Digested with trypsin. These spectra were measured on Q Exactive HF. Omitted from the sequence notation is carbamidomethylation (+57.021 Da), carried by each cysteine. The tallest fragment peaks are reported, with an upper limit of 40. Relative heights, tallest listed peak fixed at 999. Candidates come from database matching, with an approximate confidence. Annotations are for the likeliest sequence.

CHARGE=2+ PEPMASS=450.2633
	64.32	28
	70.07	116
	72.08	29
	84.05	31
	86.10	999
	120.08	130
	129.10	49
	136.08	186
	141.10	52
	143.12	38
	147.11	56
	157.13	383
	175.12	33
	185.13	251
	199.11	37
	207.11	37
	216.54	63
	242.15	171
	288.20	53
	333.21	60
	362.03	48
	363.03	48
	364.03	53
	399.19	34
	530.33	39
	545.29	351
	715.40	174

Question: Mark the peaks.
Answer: P immonium 70.07; V immonium 72.08; L/I immonium 86.10; y1-H2O 129.10; y1 147.11; a2 157.13; b2 185.13; b3 242.15; y3 333.21; int(PDSV) 399.19; y5 545.29; y7 715.40

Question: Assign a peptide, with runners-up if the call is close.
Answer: LAGLPDSVK (confidence 0.95)